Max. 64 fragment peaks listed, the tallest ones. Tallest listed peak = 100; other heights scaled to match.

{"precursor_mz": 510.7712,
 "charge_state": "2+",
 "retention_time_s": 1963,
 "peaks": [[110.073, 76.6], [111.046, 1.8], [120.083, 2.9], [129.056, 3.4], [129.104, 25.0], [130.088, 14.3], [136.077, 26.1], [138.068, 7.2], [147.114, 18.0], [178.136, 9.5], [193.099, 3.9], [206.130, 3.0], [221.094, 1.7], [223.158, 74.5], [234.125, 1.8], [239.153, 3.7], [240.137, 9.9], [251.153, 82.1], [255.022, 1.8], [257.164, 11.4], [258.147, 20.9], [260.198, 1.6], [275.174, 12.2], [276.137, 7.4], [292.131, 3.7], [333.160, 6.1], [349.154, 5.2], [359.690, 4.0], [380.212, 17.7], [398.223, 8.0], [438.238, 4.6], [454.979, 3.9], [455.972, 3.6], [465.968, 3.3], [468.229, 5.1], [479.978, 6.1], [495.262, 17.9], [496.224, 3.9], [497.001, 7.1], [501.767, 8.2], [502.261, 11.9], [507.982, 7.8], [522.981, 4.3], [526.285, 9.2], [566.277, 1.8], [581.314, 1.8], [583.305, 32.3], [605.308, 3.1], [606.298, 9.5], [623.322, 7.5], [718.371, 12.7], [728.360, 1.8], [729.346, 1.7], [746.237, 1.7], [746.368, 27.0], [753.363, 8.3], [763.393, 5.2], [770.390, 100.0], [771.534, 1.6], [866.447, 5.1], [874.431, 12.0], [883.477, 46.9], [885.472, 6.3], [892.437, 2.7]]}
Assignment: HLFQGYQK
P(correct): 0.99
PTMs: none
Molecular formula: C48H69N13O12
Calculated mass: 1019.5189 Da
Matched intensity: 87%
Bond coverage: 7 of 7
Source protein: Neuronal acetylcholine receptor subunit beta-3 (CHRNB3, Q05901)
Ions assigned:
147.114: y1
275.174: y2
438.238: y3
495.262: y4
623.322: y5
770.390: y6
883.477: y7
251.153: b2
398.223: b3
526.285: b4
583.305: b5
746.368: b6
874.431: b7
129.104: y1-18
130.088: y1-17
257.164: y2-18
258.147: y2-17
606.298: y5-17
753.363: y6-17
866.447: y7-17
380.212: b3-18
566.277: b5-17
728.360: b6-18
729.346: b6-17
223.158: a2
718.371: a6
501.767: p-18^2+
502.261: p-17^2+
193.099: internal GY-28
221.094: internal GY
276.137: internal FQ
292.131: internal YQ
333.160: internal FQG
349.154: internal QGY
496.224: internal FQGY
110.073: Imm-H
120.083: Imm-F
136.077: Imm-Y

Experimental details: The sample under study is from Homo sapiens. The digest was prepared with trypsin. Fragmentation mode: HCD.